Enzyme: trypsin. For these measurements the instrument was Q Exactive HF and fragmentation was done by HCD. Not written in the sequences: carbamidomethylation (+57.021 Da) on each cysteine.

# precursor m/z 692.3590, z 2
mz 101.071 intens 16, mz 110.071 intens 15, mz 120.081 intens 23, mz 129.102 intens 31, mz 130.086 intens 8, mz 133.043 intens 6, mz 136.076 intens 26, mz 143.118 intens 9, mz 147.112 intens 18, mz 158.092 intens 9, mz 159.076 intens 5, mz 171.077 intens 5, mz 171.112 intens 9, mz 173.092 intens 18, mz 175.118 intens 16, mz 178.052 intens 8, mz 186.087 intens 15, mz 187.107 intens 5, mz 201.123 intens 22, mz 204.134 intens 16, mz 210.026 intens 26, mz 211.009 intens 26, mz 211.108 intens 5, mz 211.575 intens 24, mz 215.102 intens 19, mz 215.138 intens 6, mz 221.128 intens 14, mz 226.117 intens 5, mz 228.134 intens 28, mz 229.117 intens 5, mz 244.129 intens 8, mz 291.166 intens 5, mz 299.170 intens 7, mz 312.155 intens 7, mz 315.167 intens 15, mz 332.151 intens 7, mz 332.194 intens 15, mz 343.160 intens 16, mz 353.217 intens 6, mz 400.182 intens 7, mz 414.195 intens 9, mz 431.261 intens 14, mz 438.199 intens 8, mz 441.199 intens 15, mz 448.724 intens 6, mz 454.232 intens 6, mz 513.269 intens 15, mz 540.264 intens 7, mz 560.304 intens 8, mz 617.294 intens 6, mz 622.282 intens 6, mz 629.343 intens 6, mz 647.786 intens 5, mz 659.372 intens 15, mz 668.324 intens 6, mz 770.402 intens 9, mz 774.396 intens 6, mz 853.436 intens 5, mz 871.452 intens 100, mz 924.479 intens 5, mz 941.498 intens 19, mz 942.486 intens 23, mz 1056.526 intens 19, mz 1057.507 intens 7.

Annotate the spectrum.
147.11 is y1 +K, 204.13 is y2 +G, 332.19 is y3 +Q, 431.26 is y4 +V, 560.30 is y5 +E, 659.37 is y6 +V, 774.40 is y7 +D, 871.45 is y8 +P, 942.49 is y9 +A, 1056.53 is y10 +N, 215.10 is b2 +VD, 513.27 is b5 +INA, 129.10 is y1-18, 130.09 is y1-17, 315.17 is y3-17, 853.44 is y8-18, 924.48 is y9-18, 187.11 is a2, 299.17 is int INA, 312.16 is int PDV, 343.16 is int DIN, 414.20 is int DINA, 441.20 is int PDVE, 540.26 is int PDVEV, 668.32 is int PDVEVQ, 101.07 is Imm-Q

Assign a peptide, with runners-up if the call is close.
VDINAPDVEVQGK
Certainty: 99%